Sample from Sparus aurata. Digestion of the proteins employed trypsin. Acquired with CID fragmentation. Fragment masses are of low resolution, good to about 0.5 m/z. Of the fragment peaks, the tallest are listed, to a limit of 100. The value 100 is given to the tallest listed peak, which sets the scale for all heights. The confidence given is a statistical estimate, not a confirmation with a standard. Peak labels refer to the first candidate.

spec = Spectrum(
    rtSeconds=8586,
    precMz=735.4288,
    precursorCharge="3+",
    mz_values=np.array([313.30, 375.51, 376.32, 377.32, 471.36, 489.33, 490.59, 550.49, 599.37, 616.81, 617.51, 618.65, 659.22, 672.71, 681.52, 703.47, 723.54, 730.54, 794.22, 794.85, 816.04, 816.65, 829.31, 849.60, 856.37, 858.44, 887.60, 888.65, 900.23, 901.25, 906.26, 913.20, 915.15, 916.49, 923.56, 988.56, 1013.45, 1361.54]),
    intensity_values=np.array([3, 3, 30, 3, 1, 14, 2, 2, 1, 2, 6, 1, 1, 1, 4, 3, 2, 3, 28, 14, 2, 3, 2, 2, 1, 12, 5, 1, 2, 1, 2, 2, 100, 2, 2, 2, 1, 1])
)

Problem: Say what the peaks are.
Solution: {"376.32": "y1", "377.32": "y1+i", "489.33": "b3 or y2", "550.49": "b9-H2O^2", "617.51": "y3", "618.65": "y3+i", "681.52": "b11^2", "703.47": "b5", "730.54": "y4", "794.22": "b13^2", "816.65": "b6", "858.44": "b14^2 or y13^2", "887.60": "b7", "888.65": "b7+i", "915.15": "b15^2", "988.56": "b8"}

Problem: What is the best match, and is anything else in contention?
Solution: [TMT6plex]-SATTLLATEDEILQLK[TMT6plex] (0.99)